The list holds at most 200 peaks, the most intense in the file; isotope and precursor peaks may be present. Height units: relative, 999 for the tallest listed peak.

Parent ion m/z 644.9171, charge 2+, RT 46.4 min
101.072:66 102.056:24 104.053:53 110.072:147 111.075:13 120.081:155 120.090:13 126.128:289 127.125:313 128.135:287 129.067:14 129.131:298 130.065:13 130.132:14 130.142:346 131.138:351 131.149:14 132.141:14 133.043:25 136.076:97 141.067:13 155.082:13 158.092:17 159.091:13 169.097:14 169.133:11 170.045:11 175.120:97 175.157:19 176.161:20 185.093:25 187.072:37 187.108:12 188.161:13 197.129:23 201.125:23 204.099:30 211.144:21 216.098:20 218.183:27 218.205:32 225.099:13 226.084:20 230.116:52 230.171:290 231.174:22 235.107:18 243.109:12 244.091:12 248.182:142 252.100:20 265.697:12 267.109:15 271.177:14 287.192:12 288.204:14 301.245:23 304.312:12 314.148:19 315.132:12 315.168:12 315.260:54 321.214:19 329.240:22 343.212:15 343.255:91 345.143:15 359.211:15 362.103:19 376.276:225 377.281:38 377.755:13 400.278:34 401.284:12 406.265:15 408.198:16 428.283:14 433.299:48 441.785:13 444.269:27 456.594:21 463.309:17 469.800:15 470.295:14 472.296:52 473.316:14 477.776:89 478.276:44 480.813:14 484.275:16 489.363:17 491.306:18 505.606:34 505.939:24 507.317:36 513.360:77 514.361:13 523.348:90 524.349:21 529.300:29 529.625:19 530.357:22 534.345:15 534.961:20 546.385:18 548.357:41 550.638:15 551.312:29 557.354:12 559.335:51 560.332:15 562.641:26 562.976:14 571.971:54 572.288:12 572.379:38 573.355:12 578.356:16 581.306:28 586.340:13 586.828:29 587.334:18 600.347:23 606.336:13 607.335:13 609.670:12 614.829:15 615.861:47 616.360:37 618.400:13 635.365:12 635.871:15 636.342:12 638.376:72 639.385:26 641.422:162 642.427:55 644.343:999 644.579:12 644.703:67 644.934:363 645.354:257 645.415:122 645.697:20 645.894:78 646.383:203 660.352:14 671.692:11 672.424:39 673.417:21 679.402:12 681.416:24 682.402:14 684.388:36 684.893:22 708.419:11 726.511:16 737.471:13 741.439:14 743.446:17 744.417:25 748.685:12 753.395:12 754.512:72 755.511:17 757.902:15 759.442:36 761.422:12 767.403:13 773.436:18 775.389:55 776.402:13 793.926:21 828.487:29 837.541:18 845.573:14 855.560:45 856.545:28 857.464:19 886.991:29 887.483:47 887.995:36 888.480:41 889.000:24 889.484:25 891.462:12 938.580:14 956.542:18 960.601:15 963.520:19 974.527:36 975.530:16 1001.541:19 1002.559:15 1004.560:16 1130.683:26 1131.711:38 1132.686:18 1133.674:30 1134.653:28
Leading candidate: [TMT6plex]-VDLSVLGK[TMT6plex] (probable, 90%)
Modified residues: a TMT 6/10/11-plex tag on the N-terminus and a TMT 6/10/11-plex tag on K8; Monoisotopic mass: 1287.8168 Da; Explained intensity: 29%; Cleavages seen: 6 of 7; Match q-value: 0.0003; Measured neutral mass: 1287.820 Da; Order not shown by the fragments: S4-V5
Annotated peaks:
* 126.128 = reporter
* 127.125 = reporter
* 128.135 = reporter
* 129.131 = reporter
* 130.132 = reporter
* 130.142 = reporter
* 131.138 = reporter
* 131.149 = reporter
* 132.141 = reporter M+1
* 230.171 = tag ion
* 231.174 = tag ion M+1
* 301.245 = a1
* 329.240 = b1
* 376.276 = y1
* 377.281 = y1 M+1
* 433.299 = y2
* 444.269 = b2
* 472.296 = y7-17^2
* 546.385 = y3
* 557.354 = b3
* 743.446 = b5
* 845.573 = y6
* 856.545 = b6
* 960.601 = y7

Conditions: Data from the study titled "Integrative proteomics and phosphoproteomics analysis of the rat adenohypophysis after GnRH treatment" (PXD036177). Sampled organism(s): Rattus norvegicus. Experimental condition: material: adenohypophysis; multiplexed conditions: negative control and GnRH (gonadorelin) treated. Proteolysis: trypsin. Data were collected with HCD fragmentation on Q Exactive HF.